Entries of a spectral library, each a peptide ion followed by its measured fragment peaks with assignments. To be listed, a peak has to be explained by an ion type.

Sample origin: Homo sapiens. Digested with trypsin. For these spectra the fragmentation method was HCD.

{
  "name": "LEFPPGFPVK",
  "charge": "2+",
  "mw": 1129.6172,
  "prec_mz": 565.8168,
  "msms": [[741.430, 1000, "y7"], [243.134, 942, "b2"], [215.139, 755, "a2"], [644.377, 706, "y6"], [120.081, 599, "immonium F"], [371.220, 447, "y7++"], [343.235, 323, "y3"], [888.499, 308, "y8"], [399.203, 194, "int FPPG"], [217.134, 187, "int FP-CO"], [147.113, 145, "y1"], [129.103, 143, "y1-H2O"], [245.129, 110, "int FP"], [197.129, 98, "int PV"], [102.056, 89, "immonium E"], [130.087, 85, "y1-NH3"], [547.324, 80, "y5"], [322.693, 79, "y6++"], [595.324, 75, "int PPGFPV"], [169.134, 50, "int PV-CO"], [498.271, 49, "int PGFPV"], [302.151, 47, "int PGF"], [1017.542, 42, "y9"], [390.203, 41, "b3"], [490.305, 40, "y4"]]
}
Reliability: firm, 99%